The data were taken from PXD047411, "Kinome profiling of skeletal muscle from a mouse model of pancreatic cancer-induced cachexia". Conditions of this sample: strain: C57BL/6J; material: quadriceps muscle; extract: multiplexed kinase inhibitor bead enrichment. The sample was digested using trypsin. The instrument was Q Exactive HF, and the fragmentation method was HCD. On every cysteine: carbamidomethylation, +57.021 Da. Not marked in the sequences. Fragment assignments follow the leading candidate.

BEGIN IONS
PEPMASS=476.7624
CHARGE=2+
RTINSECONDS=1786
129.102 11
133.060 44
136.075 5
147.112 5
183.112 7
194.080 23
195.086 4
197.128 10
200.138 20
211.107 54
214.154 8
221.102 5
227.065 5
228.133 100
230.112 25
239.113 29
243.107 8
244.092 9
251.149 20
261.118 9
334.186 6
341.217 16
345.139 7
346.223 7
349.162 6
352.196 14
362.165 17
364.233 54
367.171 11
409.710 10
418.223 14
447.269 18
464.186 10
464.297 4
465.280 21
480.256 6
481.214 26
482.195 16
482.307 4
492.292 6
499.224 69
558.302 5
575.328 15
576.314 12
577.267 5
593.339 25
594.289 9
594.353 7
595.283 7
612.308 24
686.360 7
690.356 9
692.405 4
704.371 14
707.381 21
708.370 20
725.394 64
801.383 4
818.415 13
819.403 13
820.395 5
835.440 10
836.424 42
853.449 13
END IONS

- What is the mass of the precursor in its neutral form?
  Neutral mass: 951.510 Da; formula: (m/z − 1.00728) × 2.

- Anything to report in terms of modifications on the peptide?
  No.

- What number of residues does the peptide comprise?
  8 residues in total.

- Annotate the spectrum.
  y1 133.060
a2 200.138
b2-17 211.107
int. HT-18 221.102
b2 228.133
int. TQ 230.112
int. HT 239.113
y2-18 243.107
y2-17 244.092
int. LH 251.149
y2 261.118
int. LHT-18 334.186
b3 341.217
y3-17 345.139
int. HTQ-18 349.162
int. LHT 352.196
y3 362.165
int. LLH 364.233
int. HTQ 367.171
y7-18^2 418.223
int. LLHT 465.280
int. LHTQ 480.256
y4-18 481.214
y4-17 482.195
int. QLLH 492.292
y4 499.224
y5-17 595.283
y5 612.308
b6 692.405
y6-18 707.381
y6-17 708.370
y6 725.394
y7-18 835.440
y7-17 836.424
y7 853.449

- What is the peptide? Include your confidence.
  #1 VQLLHTQN, probability 99%

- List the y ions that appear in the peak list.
  y1, y2, y3, y4, y5, y6 and y7.